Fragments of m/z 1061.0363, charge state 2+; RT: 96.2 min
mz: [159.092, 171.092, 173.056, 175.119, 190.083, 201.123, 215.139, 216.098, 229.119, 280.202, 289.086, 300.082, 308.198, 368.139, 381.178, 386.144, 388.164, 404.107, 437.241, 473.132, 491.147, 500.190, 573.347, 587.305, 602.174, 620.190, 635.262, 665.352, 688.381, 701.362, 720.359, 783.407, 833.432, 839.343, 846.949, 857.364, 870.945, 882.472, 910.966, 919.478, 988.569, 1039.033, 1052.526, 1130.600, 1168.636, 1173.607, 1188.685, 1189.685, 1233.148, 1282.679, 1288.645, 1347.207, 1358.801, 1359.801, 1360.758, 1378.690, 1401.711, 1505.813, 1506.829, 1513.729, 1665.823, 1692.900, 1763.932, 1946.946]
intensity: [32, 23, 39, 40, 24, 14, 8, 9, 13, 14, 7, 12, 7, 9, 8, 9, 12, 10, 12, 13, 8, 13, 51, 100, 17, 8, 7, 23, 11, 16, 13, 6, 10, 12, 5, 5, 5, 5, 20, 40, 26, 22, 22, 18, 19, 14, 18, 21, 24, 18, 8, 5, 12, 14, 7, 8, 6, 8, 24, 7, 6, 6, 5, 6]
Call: (pyro)-QATPPIELDAVWEDIRER 90%
Modified residues: cyclisation to pyroglutamate on the N-terminus
Formula: C94H145N25O31
Theoretical neutral mass: 2120.0538 Da
Error: +2.0 ppm
Bonds covered: 8 of 17
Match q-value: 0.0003
Precursor neutral mass: 2120.058 Da
Fragment matches: Imm-W (159.09); y1 (175.12); int. LD-CO (201.12); int. LD (229.12); int. PPI (308.20); b4 (381.18); int. PPIE (437.24); y4 (573.35); y9++ (587.31); int. PPIELD (665.35); y5 (688.38); y11++ (701.36); b7 (720.36); b8 (833.43); y14++ (870.95); y15-NH3++ (910.97); y15++ (919.48); p-NH3++ (1052.53); y9 (1173.61); y10 (1288.65); y11 (1401.71); y12-NH3 (1513.73); b17 (1946.95)

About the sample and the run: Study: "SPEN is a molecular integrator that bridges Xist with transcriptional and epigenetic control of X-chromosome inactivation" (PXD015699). Organism: Mus musculus. Sample conditions: material: nuclear extract; extract: GFP-trap immunoprecipitate. The digesting enzyme was trypsin. Run on Q Exactive HF-X, fragmented with HCD.